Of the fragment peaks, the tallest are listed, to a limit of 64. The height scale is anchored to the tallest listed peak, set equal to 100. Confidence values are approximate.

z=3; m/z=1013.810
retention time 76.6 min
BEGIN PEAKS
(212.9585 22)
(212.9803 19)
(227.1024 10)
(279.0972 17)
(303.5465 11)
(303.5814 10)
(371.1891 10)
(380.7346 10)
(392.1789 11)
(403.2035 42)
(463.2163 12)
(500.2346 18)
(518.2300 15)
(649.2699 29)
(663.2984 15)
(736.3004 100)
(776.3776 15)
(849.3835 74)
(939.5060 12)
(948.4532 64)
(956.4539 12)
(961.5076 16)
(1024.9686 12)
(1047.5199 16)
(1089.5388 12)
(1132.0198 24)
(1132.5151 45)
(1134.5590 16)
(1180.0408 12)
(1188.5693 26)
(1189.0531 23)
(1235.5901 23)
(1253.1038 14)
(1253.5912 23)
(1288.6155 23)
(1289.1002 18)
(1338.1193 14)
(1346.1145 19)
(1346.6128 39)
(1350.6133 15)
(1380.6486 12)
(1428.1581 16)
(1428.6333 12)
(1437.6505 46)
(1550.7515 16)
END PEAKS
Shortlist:
  ALYDAELSQMQ(deam)THISDTSVVLSMDNNR (65%)
  ALYDAELSQMQTHISDTSVVLSMDNNR as its M+1 isotope (25%)
Observed mass: 3038.408 Da
Peak annotations, assuming the first:
internal YD	279.0972
internal LYD	392.1789
y3	403.2035
b4	463.2163
y4	518.2300
y5	649.2699
b6	663.2984
y6	736.3004
b7	776.3776
y7	849.3835
y8	948.4532
y18²⁺	1024.9686
y9	1047.5199
y20²⁺	1132.5151
y10	1134.5590
y21-H2O²⁺	1180.0408
y21²⁺	1189.0531
y11	1235.5901
y22²⁺	1253.5912
y23²⁺	1289.1002
y24²⁺	1346.6128
y12	1350.6133
y25²⁺	1428.1581
y13	1437.6505
y14	1550.7515

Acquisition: Organism of origin: Bos taurus. Conditions of this sample: strain: German Holstein; material: kidney cortex and medulla; medium: total mixed ration, 15% crude protein. Peptides were generated by digestion with trypsin. The data come from Q Exactive HF.